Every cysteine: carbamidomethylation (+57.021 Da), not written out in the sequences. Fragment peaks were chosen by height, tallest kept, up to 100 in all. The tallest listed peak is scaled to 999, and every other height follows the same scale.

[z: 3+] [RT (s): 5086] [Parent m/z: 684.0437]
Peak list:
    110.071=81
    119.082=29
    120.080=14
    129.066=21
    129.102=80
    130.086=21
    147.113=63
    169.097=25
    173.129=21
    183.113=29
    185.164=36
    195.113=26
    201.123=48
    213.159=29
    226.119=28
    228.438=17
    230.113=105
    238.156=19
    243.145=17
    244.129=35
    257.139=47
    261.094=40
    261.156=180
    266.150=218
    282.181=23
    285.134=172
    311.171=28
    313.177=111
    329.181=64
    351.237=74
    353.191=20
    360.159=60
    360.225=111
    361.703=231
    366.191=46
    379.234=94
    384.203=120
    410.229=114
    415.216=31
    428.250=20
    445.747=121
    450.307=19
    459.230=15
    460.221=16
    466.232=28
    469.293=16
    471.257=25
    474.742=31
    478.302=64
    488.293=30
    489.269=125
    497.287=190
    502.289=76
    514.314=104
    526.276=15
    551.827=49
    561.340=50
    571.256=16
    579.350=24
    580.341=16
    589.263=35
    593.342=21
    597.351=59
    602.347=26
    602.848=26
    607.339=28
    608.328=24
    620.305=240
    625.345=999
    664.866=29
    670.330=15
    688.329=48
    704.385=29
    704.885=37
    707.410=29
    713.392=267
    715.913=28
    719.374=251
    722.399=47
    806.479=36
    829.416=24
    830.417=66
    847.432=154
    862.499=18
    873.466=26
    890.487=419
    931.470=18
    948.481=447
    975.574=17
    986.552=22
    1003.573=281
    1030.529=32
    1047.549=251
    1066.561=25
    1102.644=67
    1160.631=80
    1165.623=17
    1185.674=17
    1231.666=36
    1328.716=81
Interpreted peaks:
147.113,y1 +K
261.156,y2 +N
360.225,y3 +V
489.269,y4 +E
620.305,y5 +M
719.374,y6 +V
847.432,y7 +Q
948.481,y8 +T
474.742,y8++
1047.549,y9 +V
1160.631,y10 +I
1231.666,y11 +A
1328.716,y12 +P
664.866,y12++
713.392,y13++ +P
285.134,b2 +HF
384.203,b3 +V
497.287,b4 +L
625.345,b5 +Q
313.177,b5++
722.399,b6 +P
361.703,b6++
410.229,b7++ +P
890.487,b8 +A
445.747,b8++
1003.573,b9 +I
502.289,b9++
1102.644,b10 +V
551.827,b10++
602.347,b11++ +T
715.913,b13++ +QV
129.102,y1-H2O
130.086,y1-NH3
243.145,y2-H2O
244.129,y2-NH3
471.257,y4-H2O
829.416,y7-H2O
415.216,y7-H2O++
466.232,y8-NH3++
1030.529,y9-NH3
704.885,y13-NH3++
366.191,b3-H2O
607.339,b5-H2O
704.385,b6-H2O
353.191,b6-NH3++
873.466,b8-NH3
986.552,b9-NH3
1185.674,b11-H2O
593.342,b11-H2O++
257.139,a2
469.293,a4
597.351,a5
862.499,a8
975.574,a9
169.097,PA internal
173.129,VT-CO internal
183.113,VT-H2O internal
185.164,VL-CO internal
195.113,PP internal
201.123,VT internal
213.159,VL internal
226.119,QP internal
230.113,TQ internal
266.150,PPA internal
282.181,PAI internal
311.171,VTQ-H2O internal
329.181,VTQ internal
360.159,VME internal
379.234,PPAI internal
428.250,VTQV internal
459.230,VMEV internal
460.221,TQVM internal
478.302,PPAIV internal
579.350,PPAIVT internal
110.071,imm(H)
120.080,imm(F)
602.848,b11++ M+1
Potential peptides:
  HFVLQPPAIVTQVMEVNK (0.99)
PTMs: none
Theoretical neutral mass: 2049.1081 Da
Mass error: +0.6 ppm
Bond coverage: 16 of 17
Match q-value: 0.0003
Order not shown by the fragments: H1-F2

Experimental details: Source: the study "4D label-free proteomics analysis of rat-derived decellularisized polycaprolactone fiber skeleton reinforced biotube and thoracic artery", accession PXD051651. The sample was sourced from Rattus norvegicus. Conditions of this sample: material: decellularized polycaprolactone fiber reinforced biotube. The protease used was trypsin. Fragmentation was carried out by HCD, with Orbitrap Fusion as the instrument.